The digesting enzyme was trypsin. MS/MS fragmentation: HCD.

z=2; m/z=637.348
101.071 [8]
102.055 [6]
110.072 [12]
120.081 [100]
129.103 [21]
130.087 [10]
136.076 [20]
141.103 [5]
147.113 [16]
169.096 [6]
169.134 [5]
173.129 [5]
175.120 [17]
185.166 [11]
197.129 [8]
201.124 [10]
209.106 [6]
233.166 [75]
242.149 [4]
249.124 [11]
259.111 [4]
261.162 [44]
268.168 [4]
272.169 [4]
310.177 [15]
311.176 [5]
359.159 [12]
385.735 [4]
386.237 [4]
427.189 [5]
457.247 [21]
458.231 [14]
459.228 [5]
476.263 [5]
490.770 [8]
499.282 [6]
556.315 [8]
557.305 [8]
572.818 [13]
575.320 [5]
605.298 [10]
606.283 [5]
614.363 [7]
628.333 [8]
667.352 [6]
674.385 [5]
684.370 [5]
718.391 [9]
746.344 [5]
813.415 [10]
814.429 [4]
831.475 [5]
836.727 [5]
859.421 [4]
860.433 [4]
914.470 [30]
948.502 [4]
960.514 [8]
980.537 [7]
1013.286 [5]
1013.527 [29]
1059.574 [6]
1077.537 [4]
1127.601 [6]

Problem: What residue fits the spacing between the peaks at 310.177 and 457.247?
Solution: They sit 147.070 apart, and that matches phenylalanine (F) (residue mass 147.068).

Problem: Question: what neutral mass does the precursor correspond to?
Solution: 1272.681 Da, calculated as (m/z − 1.00728) × 2.

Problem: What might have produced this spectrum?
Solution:
  FLVTEQVFYK (prob. 99%)

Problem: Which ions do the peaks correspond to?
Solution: immonium Q (101.071), immonium E (102.055), immonium F (120.081), y1-H2O (129.103), y1-NH3 (130.087), immonium Y (136.076), y1 (147.113), int. VT-CO (173.129), int. VT (201.124), a2 (233.166), b2 (261.162), y2 (310.177), int. TEQ (359.159), y3 (457.247), y4 (556.315), precursor-H2O²⁺ (628.333), y5-NH3 (667.352), y5 (684.370), b6 (718.391), y6 (813.415), y7 (914.470), y8 (1013.527)

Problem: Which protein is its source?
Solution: Bis(5'-adenosyl)-triphosphatase (HNT2, P49775), residues 10 to 19.